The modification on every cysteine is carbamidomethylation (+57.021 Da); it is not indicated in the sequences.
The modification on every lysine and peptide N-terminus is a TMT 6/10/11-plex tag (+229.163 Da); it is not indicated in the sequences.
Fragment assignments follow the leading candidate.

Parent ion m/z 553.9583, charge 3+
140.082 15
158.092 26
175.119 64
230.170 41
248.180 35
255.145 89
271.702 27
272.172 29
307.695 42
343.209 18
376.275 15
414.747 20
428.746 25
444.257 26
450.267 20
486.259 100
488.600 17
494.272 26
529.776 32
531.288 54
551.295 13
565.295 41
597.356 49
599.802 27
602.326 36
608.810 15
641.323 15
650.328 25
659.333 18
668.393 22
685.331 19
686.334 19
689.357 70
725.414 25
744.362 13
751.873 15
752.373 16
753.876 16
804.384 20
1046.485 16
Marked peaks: 175.12 -> y1 +R | 272.17 -> y2 +P | 343.21 -> y3 +A | 444.26 -> y4 +T | 531.29 -> y5 +S | 602.33 -> y6 +A | 689.36 -> y7 +S | 804.38 -> y8 +D | 1046.49 -> y11 +AGN | 307.70 -> b3++ +IRD | 428.75 -> b6++ +AGN | 486.26 -> b7++ +D | 529.78 -> b8++ +S | 565.30 -> b9++ +A | 608.81 -> b10++ +S | 659.33 -> b11++ +T | 158.09 -> y1-NH3 | 255.15 -> y2-NH3 | 597.36 -> b3-NH3 | 668.39 -> b4-NH3 | 725.41 -> b5-NH3 | 599.80 -> b10-H2O++ | 650.33 -> b11-H2O++ | 686.33 -> b12-NH3++ | 230.17 -> tag ion
Proposed sequence: IRDAGNDSASTAPR [0.99]
Calculated monoisotopic mass: 1658.8539 Da | Mass error: -0.5 ppm | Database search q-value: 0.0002 | From protein: Oxidation resistance protein 1 (OXR1, Q8N573) | Protein positions: 316-329 | Organism: Homo sapiens | Observed mass: 1658.853 Da | Order taken from the database: I1-D3, A4-N6

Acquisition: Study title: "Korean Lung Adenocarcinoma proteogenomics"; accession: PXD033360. Sample origin: Homo sapiens. Sample details: material: lung tissue; clinical group: never-smoker lung adenocarcinoma without EGFR or ALK alteration; extract: tryptic peptides, high-pH reversed-phase fraction, global proteome; fraction: 1. Enzymatic digestion was performed using trypsin. Instrument: Q Exactive (fragmentation by HCD).